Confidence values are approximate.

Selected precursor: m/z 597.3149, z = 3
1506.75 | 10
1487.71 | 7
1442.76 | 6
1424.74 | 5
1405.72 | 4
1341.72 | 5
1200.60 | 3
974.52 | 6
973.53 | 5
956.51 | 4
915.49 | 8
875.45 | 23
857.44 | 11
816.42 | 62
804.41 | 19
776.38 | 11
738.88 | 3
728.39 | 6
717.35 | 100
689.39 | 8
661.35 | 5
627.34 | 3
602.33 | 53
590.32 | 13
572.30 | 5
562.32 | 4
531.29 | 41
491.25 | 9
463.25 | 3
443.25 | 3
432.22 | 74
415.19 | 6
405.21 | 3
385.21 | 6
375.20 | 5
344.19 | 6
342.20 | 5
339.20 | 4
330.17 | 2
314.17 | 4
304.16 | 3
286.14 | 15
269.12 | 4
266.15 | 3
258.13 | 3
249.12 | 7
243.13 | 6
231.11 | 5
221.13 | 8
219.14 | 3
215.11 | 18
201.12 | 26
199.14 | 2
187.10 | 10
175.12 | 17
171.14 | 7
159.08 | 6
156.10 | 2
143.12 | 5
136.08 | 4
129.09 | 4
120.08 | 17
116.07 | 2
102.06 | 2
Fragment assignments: E immonium at 102.06, F immonium at 120.08, y1 at 175.12, internal VV at 199.14, a2 at 221.13, b2-H2O at 231.11, internal LE at 243.13, b2 at 249.12, y5++ at 266.15, internal VDA at 286.14, y2 at 304.16, internal VVD at 314.17, internal LEV at 342.20, y3 at 375.20, internal VVDA at 385.21, y4-NH3 at 415.19, y4 at 432.22, a4 at 463.25, b4 at 491.25, y5 at 531.29, a5 at 562.32, b5-H2O at 572.30, b5 at 590.32, y6 at 602.33, b6 at 689.39, y7 at 717.35, b7 at 804.41, y8 at 816.42, b8-H2O at 857.44, b8 at 875.45, y9 at 915.49, b9-H2O at 956.51, b9 at 974.52
Interpretation: FTLEVVDAVVDAVGAER
Assignment confidence: 0.99
Error: -1.6 ppm; Backbone bonds with an ion: 14 of 16; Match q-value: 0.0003; Observed mass: 1788.923 Da; Order not fixed by the main ion series: F1-T2, L3-E4

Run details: The protease used was trypsin.